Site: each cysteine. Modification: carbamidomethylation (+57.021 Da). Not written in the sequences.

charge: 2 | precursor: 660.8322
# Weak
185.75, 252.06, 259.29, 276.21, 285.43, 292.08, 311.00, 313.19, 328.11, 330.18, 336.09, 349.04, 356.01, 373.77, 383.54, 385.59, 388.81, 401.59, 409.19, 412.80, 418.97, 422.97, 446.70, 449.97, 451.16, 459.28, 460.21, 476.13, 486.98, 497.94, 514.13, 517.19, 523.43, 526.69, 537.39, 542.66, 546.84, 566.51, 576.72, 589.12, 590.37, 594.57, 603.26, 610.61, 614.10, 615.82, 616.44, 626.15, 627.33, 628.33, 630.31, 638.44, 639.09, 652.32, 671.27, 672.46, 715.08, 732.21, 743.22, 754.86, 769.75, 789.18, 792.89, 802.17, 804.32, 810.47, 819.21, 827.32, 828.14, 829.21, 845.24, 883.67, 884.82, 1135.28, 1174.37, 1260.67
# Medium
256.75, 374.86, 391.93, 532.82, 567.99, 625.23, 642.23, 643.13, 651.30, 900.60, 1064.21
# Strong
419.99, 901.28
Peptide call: ANAYPSQLSGGQK - 99%
Calculated mass: 1319.6470 Da | Error: +2.2 ppm | Matched intensity: 55% | Bonds covered: 7 of 12 | Protein match: D-methionine transport system ATP-binding protein (C8U37_11721, A0A2T5IF30) | Protein positions: 135-147 | Precursor neutral mass: 1319.650 Da
Peak identities: 476.13 is y5, 804.32 is y8, 901.28 is y9, 1064.21 is y10, 532.82 is y10++, 1135.28 is y11, 567.99 is y11++, 625.23 is y12++, 185.75 is b2, 256.75 is b3, 419.99 is b4, 517.19 is b5, 1174.37 is b12, 828.14 is b8-NH3, 391.93 is a4, 829.21 is b8-NH3 isotope

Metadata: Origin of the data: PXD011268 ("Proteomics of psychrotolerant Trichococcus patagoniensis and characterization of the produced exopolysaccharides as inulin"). Species: Trichococcus patagoniensis. Sample details: strain: DSM 18806T; material: cells; treatment: growth at 0 °C; extract: French press lysate, in-gel tryptic digest; fraction: gel slice c. The digest was prepared with trypsin. MS2 spectra: CID, acquired on LTQ Orbitrap. MS2 resolution: low (0.5 m/z tolerance).